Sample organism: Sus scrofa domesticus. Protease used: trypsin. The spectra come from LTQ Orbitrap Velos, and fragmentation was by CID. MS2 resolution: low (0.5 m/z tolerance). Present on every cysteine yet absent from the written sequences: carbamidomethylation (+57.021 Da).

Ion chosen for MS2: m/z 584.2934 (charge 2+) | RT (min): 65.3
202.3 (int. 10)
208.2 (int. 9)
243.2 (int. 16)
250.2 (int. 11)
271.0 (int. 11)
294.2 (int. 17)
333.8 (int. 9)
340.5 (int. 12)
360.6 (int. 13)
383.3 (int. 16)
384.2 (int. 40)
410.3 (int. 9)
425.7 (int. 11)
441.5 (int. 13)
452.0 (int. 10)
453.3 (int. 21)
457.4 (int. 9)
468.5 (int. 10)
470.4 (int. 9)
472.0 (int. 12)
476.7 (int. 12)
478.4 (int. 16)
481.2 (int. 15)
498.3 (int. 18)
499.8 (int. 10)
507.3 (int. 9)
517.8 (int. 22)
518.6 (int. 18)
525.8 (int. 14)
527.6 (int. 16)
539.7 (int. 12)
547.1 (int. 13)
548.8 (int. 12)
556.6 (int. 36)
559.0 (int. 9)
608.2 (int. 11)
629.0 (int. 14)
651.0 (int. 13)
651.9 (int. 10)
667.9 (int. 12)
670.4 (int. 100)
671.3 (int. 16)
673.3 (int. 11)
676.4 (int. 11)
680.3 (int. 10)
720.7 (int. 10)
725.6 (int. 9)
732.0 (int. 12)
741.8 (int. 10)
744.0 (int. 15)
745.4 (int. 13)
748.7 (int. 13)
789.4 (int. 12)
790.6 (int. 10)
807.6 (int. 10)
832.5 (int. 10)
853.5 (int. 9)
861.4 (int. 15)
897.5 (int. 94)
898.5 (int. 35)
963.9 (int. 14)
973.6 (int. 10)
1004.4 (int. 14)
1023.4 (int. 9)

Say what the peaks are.
294.2 is y(2) +FK; 670.4 is y(5) +NDF; 897.5 is y(7) +NI; 527.6 is y(9)^2+ +GV; 498.3 is b(6); 243.2 is a(4); 671.3 is y(5) isotope; 898.5 is y(7) isotope

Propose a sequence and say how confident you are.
{"GGGVNINDFFK": 0.99}

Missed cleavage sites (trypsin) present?
None present.

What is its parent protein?
Ankyrin repeat and EF-hand domain containing 1 (A0A8D0TF36), residues 387 to 397 (shared; other genes: 7).